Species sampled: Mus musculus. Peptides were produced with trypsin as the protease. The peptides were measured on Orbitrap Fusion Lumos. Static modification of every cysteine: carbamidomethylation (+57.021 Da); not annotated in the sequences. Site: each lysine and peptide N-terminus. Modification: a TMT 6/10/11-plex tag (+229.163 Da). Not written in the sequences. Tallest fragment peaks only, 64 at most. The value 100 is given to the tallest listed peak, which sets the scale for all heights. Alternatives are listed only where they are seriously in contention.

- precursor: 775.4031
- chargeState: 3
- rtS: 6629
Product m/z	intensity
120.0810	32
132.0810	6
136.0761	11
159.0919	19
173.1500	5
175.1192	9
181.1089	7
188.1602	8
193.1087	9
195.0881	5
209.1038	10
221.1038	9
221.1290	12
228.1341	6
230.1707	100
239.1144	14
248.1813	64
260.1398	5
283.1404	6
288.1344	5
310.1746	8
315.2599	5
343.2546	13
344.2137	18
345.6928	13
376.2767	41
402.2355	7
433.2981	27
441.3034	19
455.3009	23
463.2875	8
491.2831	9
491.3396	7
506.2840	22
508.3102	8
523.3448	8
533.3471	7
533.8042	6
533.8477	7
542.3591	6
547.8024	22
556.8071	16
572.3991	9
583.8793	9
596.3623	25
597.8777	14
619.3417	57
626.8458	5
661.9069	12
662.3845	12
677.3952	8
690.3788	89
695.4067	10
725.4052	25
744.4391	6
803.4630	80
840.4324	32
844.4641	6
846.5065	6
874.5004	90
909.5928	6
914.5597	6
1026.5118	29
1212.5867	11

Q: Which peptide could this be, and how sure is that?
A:
- NFQALAHTWWDEYGK	99%

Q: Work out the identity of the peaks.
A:
230.1707 intact tag
874.5004 b6
690.3788 b4
803.4630 b5
619.3417 b3
376.2767 y1
840.4324 y5
120.0810 F immonium
1026.5118 y6
433.2981 y2
596.3623 y3
725.4052 y4
547.8024 b8-H2O²⁺
506.2840 b7²⁺
159.0919 W immonium
344.2137 b1
556.8071 b8²⁺
239.1144 internal HT
662.3845 a4
136.0761 Y immonium
1212.5867 y7
209.1038 internal AH
491.2831 b2
221.1038 internal HT-H2O
463.2875 a2
181.1089 internal AH-CO
846.5065 a6
260.1398 internal TW-CO
288.1344 internal TW